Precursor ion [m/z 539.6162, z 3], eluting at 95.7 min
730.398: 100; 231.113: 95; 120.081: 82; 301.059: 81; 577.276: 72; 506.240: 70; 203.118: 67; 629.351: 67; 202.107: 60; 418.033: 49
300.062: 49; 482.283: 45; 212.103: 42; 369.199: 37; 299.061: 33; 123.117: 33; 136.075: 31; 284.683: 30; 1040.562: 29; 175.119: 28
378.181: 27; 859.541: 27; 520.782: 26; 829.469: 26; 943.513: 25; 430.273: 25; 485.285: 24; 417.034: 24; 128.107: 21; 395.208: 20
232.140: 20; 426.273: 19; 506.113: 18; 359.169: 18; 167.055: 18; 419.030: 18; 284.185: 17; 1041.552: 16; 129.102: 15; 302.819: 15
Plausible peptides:
1. [+26.0157]-FGFQAPNVTFLHGR, probability 90%
Precursor error: +0.5 ppm
Intensity explained: 56%
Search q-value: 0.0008
Protein match: Arsenite methyltransferase (As3mt, Q91WU5)
Residues: 123-136
Stretches of unproven order: F1-G2
Marked peaks:
730.398: 100 [y6]; 231.113: 95 [b2]; 120.081: 82 [Imm-F]; 301.059: 81 [unknown]; 577.276: 72 [b5]; 506.240: 70 [b4]; 203.118: 67 [a2]; 629.351: 67 [y5]; 202.107: 60 [unknown]; 418.033: 49 [unknown]
300.062: 49 [unknown]; 482.283: 45 [y4]; 212.103: 42 [int(PN)]; 369.199: 37 [y3]; 299.061: 33 [unknown]; 123.117: 33 [unknown]; 136.075: 31 [unknown]; 284.683: 30 [unknown]; 1040.562: 29 [y9]; 175.119: 28 [y1]
378.181: 27 [b3]; 859.541: 27 [unknown]; 520.782: 26 [y9^2+]; 829.469: 26 [y7]; 943.513: 25 [y8]; 430.273: 25 [unknown]; 485.285: 24 [unknown]; 417.034: 24 [unknown]; 128.107: 21 [unknown]; 395.208: 20 [unknown]
232.140: 20 [y2]; 426.273: 19 [unknown]; 506.113: 18 [unknown]; 359.169: 18 [unknown]; 167.055: 18 [unknown]; 419.030: 18 [unknown]; 284.185: 17 [unknown]; 1041.552: 16 [unknown]; 129.102: 15 [unknown]; 302.819: 15 [unknown]

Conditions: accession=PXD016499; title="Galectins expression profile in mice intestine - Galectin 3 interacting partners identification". The origin of the sample is Mus musculus. The sample: strain: C57BL/6; material: jejunum enterocytes. The peptides come from proteins digested with trypsin. The experiment used HCD for fragmentation.